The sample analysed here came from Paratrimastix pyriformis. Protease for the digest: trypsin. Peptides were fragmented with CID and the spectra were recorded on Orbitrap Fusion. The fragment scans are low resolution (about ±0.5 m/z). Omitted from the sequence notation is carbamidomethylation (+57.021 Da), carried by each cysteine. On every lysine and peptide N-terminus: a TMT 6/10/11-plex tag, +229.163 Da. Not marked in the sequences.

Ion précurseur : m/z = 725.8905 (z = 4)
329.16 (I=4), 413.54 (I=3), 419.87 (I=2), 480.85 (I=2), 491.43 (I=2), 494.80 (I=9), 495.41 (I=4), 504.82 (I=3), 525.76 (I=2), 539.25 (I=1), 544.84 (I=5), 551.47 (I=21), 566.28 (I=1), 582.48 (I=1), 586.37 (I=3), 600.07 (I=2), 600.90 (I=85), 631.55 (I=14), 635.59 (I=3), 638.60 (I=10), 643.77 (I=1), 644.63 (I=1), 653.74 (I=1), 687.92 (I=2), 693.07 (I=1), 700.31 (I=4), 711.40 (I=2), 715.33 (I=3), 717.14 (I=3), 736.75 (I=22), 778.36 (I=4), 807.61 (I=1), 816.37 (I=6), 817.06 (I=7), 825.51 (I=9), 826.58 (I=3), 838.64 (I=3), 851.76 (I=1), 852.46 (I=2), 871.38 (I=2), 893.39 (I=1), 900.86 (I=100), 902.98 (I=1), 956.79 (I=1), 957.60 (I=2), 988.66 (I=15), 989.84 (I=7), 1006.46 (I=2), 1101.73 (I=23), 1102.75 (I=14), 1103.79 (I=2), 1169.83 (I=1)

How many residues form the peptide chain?
It has 23 residues.

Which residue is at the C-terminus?
Lysine, written K.

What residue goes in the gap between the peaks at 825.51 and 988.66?
Gap 163.15: tyrosine (Y), residue mass 163.06.

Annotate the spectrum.
m/z 419.87: y5(2+)
m/z 494.80: b8(2+)
m/z 544.84: y12(3+)
m/z 551.47: b9(2+)
m/z 600.90: y14(3+)
m/z 631.55: y9(2+)
m/z 635.59: b11(2+)
m/z 638.60: y15(3+)
m/z 736.75: y11(2+)
m/z 816.37: y12(2+)
m/z 825.51: b7
m/z 826.58: b7 13C
m/z 838.64: y5
m/z 900.86: y14(2+)
m/z 988.66: b8
m/z 989.84: b8 13C
m/z 1101.73: b9
m/z 1102.75: b9 13C

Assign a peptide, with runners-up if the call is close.
PALAEGGYLPACPLPNPDPDHIK
Reliability: firm